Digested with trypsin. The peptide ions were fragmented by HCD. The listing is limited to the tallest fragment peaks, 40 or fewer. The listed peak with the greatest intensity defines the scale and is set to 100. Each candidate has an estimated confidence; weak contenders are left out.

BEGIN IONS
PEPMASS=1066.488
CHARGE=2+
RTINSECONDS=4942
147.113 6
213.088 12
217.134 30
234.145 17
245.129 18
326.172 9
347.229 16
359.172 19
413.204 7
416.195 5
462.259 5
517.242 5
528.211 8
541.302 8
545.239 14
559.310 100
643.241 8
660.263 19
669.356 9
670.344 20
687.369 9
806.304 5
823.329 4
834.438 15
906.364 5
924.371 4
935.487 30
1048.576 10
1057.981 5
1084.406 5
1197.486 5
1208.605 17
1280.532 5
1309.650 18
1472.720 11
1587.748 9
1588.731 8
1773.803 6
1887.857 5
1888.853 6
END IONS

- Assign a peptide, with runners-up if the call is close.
  * PFNGEDYTC[+57.0215]ITFQPDLSK - 0.99

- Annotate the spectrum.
  147.113 (y_1), 234.145 (y_2), 347.229 (y_3), 462.259 (y_4), 559.310 (y_5), 687.369 (y_6), 834.438 (y_7), 935.487 (y_8), 1048.576 (y_9), 1208.605 (y_10), 1309.650 (y_11), 1472.720 (y_12), 1587.748 (y_13), 1773.803 (y_15), 1887.857 (y_16), 245.129 (b_2), 359.172 (b_3), 416.195 (b_4), 545.239 (b_5), 660.263 (b_6), 823.329 (b_7), 924.371 (b_8), 1084.406 (b_9), 1197.486 (b_10), 541.302 (y_5-H2O), 669.356 (y_6-H2O), 670.344 (y_6-NH3), 528.211 (b_5-NH3), 643.241 (b_6-NH3), 806.304 (b_7-NH3), 906.364 (b_8-H2O), 1280.532 (b_11-H2O), 217.134 (a_2), 517.242 (a_5), 1057.981 (precursor-NH3++), 213.088 (int PD), 326.172 (int PDL), 413.204 (int PDLS), 1888.853 (y_16 isotope)